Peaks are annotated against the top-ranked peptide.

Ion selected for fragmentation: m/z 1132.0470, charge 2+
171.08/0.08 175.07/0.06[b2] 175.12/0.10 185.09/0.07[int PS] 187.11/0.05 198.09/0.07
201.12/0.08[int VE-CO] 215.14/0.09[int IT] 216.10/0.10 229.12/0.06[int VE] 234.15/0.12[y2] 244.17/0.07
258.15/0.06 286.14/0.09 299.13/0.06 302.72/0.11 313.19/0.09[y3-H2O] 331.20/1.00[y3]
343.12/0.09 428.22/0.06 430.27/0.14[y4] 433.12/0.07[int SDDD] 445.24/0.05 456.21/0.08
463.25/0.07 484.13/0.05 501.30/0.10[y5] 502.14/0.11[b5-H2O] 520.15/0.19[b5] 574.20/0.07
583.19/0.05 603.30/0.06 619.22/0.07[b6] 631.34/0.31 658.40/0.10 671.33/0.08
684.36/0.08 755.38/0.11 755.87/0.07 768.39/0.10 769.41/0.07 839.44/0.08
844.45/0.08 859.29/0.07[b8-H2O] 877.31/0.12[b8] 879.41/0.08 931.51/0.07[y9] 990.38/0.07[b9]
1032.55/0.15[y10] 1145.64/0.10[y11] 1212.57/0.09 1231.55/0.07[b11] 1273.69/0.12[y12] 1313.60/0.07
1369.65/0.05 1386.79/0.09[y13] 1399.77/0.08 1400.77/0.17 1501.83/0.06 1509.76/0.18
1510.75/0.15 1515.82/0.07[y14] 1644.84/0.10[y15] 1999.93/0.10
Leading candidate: SSDDDVEEIQITSETIAVPSK (high)
Elemental formula: C94H155N23O41
Calculated mass: 2262.0751 Da
Error: +1.9 ppm
Cleavages seen: 13 of 20
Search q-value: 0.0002
Protein match: WD repeat-containing protein 74 (CELE_T06E6.1, O45757)
Measured neutral mass: 2262.079 Da
Order not shown by the fragments: S13-I16, S20-K21
Probable co-eluting peptide: QSSGLYSLSSVVSVTSSSQPVTC[Carbamidomethyl]NVAHPATNTK, charge 3, m/z 1131.89; its peaks: 216.10 b2; 463.25 y4; 631.34 y6; 839.44 y8; 1212.57 y11; 1999.93 y19

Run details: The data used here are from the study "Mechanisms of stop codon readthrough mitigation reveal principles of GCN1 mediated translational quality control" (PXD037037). The study covers Caenorhabditis elegans and Homo sapiens. Proteins were digested with trypsin. These are HCD spectra acquired on Q Exactive HF.